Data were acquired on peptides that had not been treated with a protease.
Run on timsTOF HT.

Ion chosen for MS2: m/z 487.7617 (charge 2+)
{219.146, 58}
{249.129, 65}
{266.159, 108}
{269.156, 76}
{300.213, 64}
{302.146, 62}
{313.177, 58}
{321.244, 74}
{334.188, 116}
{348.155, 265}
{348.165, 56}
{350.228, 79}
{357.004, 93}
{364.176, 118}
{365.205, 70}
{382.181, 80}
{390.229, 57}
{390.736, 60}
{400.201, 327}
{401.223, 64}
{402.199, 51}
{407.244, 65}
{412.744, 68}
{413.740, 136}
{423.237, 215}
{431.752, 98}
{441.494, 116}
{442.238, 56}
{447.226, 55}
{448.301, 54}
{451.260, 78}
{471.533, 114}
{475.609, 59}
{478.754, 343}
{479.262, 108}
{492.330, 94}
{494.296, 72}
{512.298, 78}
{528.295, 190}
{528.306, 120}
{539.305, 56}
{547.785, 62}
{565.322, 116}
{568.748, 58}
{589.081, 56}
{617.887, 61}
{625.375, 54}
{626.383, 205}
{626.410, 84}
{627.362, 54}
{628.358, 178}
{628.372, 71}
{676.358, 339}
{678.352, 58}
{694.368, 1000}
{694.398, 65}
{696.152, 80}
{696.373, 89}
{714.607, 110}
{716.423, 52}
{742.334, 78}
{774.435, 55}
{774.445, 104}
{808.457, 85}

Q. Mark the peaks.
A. 400.201: y3 +HIM, 528.295: y4 +K, 627.362: y5 +V, 774.435: y6 +F, 423.237: y7^2 +A, 348.155: b3 +EAF, 447.226: b4 +V, 694.368: b6-H2O, 478.754: precursor-H2O^2, 512.298: FVKH internal

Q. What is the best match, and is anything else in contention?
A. EAFVKHIM
Certainty: 0.99

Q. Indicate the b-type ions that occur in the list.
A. b3 and b4.

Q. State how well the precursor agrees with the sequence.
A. The m/z calculates to 487.7600, so the error is +3.4 ppm.